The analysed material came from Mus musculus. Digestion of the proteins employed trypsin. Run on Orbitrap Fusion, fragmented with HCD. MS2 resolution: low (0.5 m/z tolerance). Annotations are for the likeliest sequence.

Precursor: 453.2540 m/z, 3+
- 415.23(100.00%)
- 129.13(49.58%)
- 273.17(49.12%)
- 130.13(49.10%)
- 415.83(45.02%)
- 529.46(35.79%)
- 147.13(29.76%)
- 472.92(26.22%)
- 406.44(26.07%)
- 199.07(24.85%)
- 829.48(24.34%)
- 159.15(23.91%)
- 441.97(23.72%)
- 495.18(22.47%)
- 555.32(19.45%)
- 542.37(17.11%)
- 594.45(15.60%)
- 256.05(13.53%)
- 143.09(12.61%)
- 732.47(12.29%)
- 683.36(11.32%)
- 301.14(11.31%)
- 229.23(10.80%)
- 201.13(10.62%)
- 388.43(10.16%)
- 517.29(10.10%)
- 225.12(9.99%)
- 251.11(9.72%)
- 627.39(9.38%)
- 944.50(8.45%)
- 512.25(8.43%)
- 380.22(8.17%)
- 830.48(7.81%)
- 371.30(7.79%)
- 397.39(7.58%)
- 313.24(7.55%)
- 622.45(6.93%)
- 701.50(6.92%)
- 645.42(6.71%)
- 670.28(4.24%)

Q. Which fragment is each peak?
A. 147.13 y1 +K; 388.43 y3 +IK; 517.29 y4 +E; 645.42 y5 +K; 732.47 y6 +S; 829.48 y7 +P; 415.23 y7++; 944.50 y8 +D; 472.92 y8++; 529.46 y9++ +L; 622.45 y10++ +W; 301.14 b2 +NW; 542.37 b9++; 129.13 y1-H2O; 371.30 y3-NH3; 627.39 y5-H2O; 406.44 y7-H2O++; 512.25 b4-NH3; 273.17 a2; 159.15 immonium W; 830.48 y7 13C

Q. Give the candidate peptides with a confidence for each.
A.
  NWLDPSKEIKK - very strong, 99%

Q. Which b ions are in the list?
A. b2 and b9.